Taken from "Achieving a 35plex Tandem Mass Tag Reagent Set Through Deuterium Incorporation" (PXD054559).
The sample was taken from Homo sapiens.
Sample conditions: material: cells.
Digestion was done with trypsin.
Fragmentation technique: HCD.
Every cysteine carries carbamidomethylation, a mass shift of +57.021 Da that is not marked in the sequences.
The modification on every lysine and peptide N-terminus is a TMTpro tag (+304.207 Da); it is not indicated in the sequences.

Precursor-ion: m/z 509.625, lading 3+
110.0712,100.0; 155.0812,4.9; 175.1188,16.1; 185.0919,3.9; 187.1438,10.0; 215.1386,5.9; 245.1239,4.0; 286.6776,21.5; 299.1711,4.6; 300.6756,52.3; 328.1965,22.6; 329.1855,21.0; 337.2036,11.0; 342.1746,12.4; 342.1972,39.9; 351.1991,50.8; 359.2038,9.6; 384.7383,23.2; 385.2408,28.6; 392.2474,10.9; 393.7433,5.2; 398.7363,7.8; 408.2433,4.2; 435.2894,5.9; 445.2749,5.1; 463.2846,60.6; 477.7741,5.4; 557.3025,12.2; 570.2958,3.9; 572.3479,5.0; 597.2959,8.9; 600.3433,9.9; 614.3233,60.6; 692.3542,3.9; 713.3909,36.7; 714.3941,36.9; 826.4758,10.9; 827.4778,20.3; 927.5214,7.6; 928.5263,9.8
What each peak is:
immonium H 110.07
internal-GP 155.08
y1 175.12
internal-PS 185.09
internal-TL-28 187.14
internal-TL 215.14
y2-17 245.12
b3^2 300.68
y3-17 342.17
b4-18^2 342.20
b4^2 351.20
y3 359.20
b1 392.25
b5-18^2 398.74
a2 435.29
b2-18 445.27
b2 463.28
y5 557.30
a3 572.35
y6-17 597.30
b3 600.34
y6 614.32
y7 713.39
y8 826.48
y9 927.52
Best candidate: SAHTLVGPTPSR
Confidence: confident
Alternatives: none in contention
Molecular formula: C60[13C]7H112N18[15N]2O20
Bonds covered: 9 of 11
Source protein: Isoform 3 of Treacle protein (TCOF1, Q13428-3)
Position in protein: 1168-1179
Observed mass: 1525.853 Da